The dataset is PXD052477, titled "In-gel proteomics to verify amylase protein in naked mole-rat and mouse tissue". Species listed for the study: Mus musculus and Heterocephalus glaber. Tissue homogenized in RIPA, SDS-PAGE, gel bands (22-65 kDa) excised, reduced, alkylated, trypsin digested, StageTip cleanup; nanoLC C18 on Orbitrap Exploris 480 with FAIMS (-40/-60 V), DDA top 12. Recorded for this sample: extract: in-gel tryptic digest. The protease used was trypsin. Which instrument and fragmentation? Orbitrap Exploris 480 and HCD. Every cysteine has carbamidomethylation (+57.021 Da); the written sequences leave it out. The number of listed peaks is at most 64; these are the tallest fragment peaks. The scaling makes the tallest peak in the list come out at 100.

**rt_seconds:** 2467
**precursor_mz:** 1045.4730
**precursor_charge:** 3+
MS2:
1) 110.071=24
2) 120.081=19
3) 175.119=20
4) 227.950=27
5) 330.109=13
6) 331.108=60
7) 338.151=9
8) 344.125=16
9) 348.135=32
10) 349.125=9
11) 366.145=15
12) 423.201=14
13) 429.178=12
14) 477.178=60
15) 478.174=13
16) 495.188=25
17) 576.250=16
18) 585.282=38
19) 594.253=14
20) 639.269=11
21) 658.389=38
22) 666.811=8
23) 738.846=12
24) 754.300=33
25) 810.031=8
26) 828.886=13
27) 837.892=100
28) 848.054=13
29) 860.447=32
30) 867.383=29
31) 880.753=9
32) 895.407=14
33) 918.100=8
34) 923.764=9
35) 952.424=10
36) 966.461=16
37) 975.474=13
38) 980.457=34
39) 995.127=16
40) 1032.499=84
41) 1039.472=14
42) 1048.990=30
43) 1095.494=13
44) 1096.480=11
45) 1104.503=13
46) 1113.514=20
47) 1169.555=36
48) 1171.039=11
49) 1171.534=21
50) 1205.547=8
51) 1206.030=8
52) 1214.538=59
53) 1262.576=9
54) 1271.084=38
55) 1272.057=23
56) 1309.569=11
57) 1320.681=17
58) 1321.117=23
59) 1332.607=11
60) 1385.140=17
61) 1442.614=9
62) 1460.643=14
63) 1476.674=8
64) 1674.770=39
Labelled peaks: 175.119 y1 +R; 658.389 y5; 860.447 y7 +SD; 975.474 y8 +D; 1032.499 y9 +G; 1169.555 y10 +H; 585.282 y10 2+; 1332.607 y11 +Y; 666.811 y11 2+; 1476.674 y13 +GS; 738.846 y13 2+; 1674.770 y15 +PT; 837.892 y15 2+; 895.407 y16 2+ +D; 980.457 y18 2+ +GI; 1048.990 y19 2+ +H; 1113.514 y20 2+ +E; 1214.538 y22 2+ +SD; 1271.084 y23 2+ +I; 1385.140 y25 2+ +EV; 923.764 y25 3+; 366.145 b2 +FW[+31.9898]; 495.188 b3 +E; 594.253 b4 +V; 1460.643 b12; 828.886 y15-H2O 2+; 1104.503 y20-H2O 2+; 1205.547 y22-H2O 2+; 1206.030 y22-NH3 2+; 1262.576 y23-NH3 2+; 348.135 b2-H2O; 477.178 b3-H2O; 576.250 b4-H2O; 1442.614 b12-H2O; 338.151 a2; 1039.472 precursor-H2O 3+; 423.201 int. HGID; 110.071 imm(H); 120.081 imm(F)
Plausible peptides:
#1 FW[+31.9898]EVISDEHGIDPTGSYHGDSDLQLER	very likely
Formula: C136H196N36O50; Matched intensity: 69%; Observed mass: 3133.397 Da; Residues whose order the peaks leave open: F1-W2, S6-D7, G10-I11, P13-T14, G15-S16, S21-D22, L23-E26